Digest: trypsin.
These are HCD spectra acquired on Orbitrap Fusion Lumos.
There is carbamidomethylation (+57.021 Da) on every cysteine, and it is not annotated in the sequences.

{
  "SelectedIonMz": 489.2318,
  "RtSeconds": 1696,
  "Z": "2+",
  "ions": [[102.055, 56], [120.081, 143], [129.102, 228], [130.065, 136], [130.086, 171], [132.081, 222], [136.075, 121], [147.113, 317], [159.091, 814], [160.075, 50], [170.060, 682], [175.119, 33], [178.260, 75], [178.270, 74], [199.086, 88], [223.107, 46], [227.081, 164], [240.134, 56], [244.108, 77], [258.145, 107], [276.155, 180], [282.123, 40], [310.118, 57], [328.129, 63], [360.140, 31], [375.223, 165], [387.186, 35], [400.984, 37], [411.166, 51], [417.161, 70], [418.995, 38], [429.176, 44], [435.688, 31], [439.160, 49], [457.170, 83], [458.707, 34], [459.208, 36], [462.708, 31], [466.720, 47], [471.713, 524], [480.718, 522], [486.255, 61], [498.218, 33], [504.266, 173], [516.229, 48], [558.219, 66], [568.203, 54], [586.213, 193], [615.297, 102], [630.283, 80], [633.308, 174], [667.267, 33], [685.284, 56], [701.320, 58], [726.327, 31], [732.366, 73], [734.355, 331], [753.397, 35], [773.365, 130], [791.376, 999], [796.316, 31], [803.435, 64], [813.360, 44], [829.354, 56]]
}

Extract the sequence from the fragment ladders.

For precursor m/z 489.2318 and charge 2+: neutral mass 976.449 Da.

y series, reading in from the C-terminus, initial value water plus a proton (19.018):
y1 147.113: +128.095 = K
y2 276.155: +129.042 = E
y3 375.223: +99.068 = V
y4 504.266: +129.043 = E
y5 633.308: +129.042 = E
y6 734.355: +101.047 = T
y7 791.376: +57.021 = G
What remains between the final y ion and the whole peptide (MH+)? 186.08 = W

matched_peptide = WGTEEVEK; calculated_mass = 976.450 Da.

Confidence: 99%
Fragment assignments: y7 at 791.376; imm W at 159.091; precursor-NH3(2+) at 480.718; y6 at 734.355; y1 at 147.113; y1-H2O at 129.102; y2 at 276.155; y5 at 633.308; y4 at 504.266; y1-NH3 at 130.086; y3 at 375.223; y7-H2O at 773.365; y2-H2O at 258.145; y5-H2O at 615.297; b2 at 244.108; internal GTEE at 417.161; y4-H2O at 486.255; imm E at 102.055; internal TEEV at 459.208; y7-H2O(2+) at 387.186; internal TEE at 360.140